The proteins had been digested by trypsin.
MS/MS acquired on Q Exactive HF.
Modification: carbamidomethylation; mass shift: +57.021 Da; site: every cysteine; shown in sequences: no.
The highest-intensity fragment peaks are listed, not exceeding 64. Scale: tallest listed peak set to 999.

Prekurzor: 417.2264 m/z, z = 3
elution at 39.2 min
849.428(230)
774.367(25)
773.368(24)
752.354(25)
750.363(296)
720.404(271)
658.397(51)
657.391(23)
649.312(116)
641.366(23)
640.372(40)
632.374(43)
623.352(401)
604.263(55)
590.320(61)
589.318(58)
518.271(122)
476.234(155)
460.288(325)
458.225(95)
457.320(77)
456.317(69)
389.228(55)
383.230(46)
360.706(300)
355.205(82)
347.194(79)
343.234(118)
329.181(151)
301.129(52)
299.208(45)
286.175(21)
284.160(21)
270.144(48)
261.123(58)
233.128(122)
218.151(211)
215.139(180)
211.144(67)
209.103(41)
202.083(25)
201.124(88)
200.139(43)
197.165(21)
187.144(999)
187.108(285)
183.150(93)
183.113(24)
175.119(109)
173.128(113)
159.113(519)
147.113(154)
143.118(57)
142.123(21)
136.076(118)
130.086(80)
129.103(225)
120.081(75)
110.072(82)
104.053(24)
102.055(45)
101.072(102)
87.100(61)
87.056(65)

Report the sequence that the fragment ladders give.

Precursor neutral mass is 1248.657 Da (m/z 417.2264, charge state 3+).

y series, C-terminal residue first, counted from water plus a proton (19.018):
y1 147.113: +128.095 = K
y2 218.151: +71.038 = A
y3 355.205: +137.054 = H
y4 518.271: +163.066 = Y
y5 649.312: +131.041 = M
y6 750.363: +101.051 = T
y7 849.428: +99.065 = V
Difference between MH+ and the last y ion: 400.24 = a gap, left open

Combined: [400.24 Da]VTMYHAK. These steps give only the mass of each gap.

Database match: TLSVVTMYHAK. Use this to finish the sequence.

400.24: TLSV, 400.232 by calculation
The peptide's calculated mass is 1248.654 Da.

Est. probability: 99%
Labelled peaks:
imm. M	104.053
imm. H	110.072
y1-18	129.103
y1-17	130.086
imm. Y	136.076
y1	147.113
a2	187.144
y2-18	200.139
y2-17	201.124
b2	215.139
y2	218.151
b3-18	284.160
internal SVV	286.175
y3	355.205
b4-18	383.230
y4	518.271
y5	649.312
y6	750.363
y7	849.428